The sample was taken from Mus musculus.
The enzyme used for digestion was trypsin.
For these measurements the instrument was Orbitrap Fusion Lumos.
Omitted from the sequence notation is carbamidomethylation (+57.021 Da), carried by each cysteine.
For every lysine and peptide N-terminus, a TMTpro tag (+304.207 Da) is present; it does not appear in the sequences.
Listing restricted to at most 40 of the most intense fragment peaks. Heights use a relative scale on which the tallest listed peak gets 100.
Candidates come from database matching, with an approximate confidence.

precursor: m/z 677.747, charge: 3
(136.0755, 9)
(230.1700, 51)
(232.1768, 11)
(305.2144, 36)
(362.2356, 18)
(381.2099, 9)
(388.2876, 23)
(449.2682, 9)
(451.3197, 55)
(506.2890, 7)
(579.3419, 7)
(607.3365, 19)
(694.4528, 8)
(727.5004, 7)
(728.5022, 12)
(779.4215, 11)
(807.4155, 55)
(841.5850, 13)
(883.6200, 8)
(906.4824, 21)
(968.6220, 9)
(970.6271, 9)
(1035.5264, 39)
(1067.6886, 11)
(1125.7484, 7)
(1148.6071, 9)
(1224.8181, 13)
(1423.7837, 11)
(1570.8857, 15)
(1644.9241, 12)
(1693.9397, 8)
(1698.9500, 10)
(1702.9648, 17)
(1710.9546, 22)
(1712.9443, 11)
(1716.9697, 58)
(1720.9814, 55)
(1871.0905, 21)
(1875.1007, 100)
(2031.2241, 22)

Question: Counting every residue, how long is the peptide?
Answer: Peptide length = 11 residues.

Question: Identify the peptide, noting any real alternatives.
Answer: {"GSGTAEVELKK": 0.99}

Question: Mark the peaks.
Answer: cleaved tag = 305.2144; b1 = 362.2356; b2 = 449.2682; y1 = 451.3197; b3 = 506.2890; a4 = 579.3419; b4 = 607.3365; a6 = 779.4215; b6 = 807.4155; y2 = 883.6200; b7 = 906.4824; b8 = 1035.5264; y4 = 1125.7484; b9 = 1148.6071; y5 = 1224.8181; prec = 2031.2241